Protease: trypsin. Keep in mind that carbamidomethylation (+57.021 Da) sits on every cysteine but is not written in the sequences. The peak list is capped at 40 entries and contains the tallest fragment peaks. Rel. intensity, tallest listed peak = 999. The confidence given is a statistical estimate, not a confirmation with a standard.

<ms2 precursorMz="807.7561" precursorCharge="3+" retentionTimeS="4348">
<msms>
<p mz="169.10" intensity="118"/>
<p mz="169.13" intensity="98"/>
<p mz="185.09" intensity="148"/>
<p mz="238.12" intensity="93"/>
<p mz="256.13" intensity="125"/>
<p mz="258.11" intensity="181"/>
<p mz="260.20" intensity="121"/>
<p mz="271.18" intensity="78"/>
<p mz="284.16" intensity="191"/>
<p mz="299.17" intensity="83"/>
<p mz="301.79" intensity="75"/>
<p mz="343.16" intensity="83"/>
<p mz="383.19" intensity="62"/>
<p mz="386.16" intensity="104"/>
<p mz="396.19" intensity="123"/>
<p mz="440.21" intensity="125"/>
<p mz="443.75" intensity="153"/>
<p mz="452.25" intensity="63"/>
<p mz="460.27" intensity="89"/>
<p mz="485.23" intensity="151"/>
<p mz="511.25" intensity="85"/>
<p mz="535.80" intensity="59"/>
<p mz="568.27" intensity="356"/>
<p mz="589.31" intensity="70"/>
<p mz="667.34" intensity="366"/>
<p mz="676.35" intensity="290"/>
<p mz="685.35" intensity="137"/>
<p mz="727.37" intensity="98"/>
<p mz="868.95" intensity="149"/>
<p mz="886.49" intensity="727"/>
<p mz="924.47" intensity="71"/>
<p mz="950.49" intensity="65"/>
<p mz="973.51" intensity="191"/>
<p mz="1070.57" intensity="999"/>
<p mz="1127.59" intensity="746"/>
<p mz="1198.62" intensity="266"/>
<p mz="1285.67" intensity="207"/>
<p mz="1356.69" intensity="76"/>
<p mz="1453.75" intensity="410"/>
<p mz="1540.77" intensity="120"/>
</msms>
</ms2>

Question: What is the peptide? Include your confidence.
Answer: ADAAGVSLPVSPASAGPSPISEAELK (99%)

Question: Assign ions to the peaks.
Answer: {"int. PA": 169.10, "int. SP": 185.09, "int. SPA-18": 238.12, "int. SPA": 256.13, "b3": 258.11, "y2": 260.20, "int. PVS": 284.16, "int. AAGV": 299.17, "int. SPAS": 343.16, "b5": 386.16, "y8^2": 443.75, "y4": 460.27, "b6": 485.23, "y10^2": 535.80, "y5": 589.31, "b8-18": 667.34, "y6": 676.35, "b8": 685.35, "y15^2": 727.37, "y18^2": 868.95, "y8": 886.49, "b11-18": 950.49, "y9": 973.51, "y10": 1070.57, "y11": 1127.59, "y12": 1198.62, "y13": 1285.67, "y14": 1356.69, "y15": 1453.75, "y16": 1540.77}

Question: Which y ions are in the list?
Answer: y2, y4, y5, y6, y8, y9, y10, y11, y12, y13, y14, y15, y16 and y18.

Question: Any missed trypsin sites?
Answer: Missed cleavages: none.